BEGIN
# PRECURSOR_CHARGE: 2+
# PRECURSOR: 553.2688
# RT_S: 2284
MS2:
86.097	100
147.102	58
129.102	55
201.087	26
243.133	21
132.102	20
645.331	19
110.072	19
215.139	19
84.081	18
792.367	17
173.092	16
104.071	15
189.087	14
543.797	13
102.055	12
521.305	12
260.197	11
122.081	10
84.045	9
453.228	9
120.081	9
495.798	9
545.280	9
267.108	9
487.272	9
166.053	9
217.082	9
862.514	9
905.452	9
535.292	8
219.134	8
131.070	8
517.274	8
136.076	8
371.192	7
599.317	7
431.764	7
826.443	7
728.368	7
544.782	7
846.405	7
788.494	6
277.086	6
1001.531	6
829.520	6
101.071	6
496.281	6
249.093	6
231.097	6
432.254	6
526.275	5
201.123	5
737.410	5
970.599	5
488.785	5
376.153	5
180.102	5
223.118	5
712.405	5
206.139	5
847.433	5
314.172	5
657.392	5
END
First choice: AEIM(ox)QNDRL (99%)
PTMs: oxidation on M4; Chemical formula: C44H76N14O17S; Precursor mass error: -0.3 ppm; Share of listed intensity explained: 34%; Cleavages seen: 5 of 8; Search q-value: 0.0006; Residues the ladder does not order: A1-E2, N6-R8
Peak annotations:
* 84.045 = imm E-H2O
* 86.097 = imm L/I
* 101.071 = imm Q
* 102.055 = imm E
* 132.102 = y1
* 173.092 = a2
* 201.087 = b2
* 314.172 = b3
* 453.228 = y7++
* 517.274 = y4
* 645.331 = y5
* 728.368 = y6-CH4SO
* 792.367 = y6
* 905.452 = y7

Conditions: The biological source of the sample is Homo sapiens. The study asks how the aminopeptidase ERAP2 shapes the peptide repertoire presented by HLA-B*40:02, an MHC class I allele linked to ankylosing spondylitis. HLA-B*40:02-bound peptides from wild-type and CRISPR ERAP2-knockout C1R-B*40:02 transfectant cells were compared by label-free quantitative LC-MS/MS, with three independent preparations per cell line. Experimental condition: strain: HMy2.C1R transfected with HLA-B*40:02; material: B lymphoblastoid cells; extract: HLA class I-bound peptides (W6/32 immunoaffinity, acid elution). The peptides went into the measurement without being digested by a protease. Mass spectrometer: Q Exactive. Fragmentation method: HCD.